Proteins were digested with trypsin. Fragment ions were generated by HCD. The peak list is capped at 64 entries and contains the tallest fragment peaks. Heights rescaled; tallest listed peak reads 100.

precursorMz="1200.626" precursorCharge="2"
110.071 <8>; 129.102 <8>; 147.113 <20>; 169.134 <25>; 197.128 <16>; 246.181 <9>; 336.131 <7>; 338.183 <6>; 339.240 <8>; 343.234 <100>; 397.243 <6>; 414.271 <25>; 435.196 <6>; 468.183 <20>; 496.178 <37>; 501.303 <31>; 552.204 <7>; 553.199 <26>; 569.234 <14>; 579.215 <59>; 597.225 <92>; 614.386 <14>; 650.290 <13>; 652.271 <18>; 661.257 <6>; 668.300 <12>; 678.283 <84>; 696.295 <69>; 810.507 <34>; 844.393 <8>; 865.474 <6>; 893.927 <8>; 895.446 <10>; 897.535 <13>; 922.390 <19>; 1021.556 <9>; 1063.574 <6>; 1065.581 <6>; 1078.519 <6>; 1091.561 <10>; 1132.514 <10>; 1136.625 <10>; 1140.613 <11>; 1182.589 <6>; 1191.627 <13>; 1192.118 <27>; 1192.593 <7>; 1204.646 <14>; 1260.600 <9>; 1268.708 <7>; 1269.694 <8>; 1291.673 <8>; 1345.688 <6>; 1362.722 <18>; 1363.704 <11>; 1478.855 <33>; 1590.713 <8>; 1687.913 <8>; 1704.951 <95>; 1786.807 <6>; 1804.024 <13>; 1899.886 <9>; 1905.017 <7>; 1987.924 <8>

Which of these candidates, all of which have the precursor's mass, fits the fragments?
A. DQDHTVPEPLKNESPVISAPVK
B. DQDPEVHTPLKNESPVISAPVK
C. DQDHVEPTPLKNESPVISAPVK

A, namely DQDHTVPEPLKNESPVISAPVK.

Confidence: 99%
Annotated peaks:
110.07: imm H
129.10: y1-H2O
147.11: y1
169.13: VP-CO internal
197.13: VP internal
246.18: y2
338.18: HTV internal
339.24: PLK internal
343.23: y3
397.24: y4-NH3
414.27: y4
468.18: a4
496.18: b4
501.30: y5
569.23: a5
579.22: b5-H2O
597.23: b5
614.39: y6
668.30: a6
678.28: b6-H2O
696.30: b6
810.51: y8
844.39: b15^2+
893.93: b16^2+
897.54: y9
922.39: b8
1021.56: y19^2+
1132.51: b10
1140.61: y11
1191.63: precursor-H2O^2+
1192.12: precursor-NH3^2+
1268.71: y12
1478.86: y14
1687.91: y16-NH3
1704.95: y16
1804.02: y17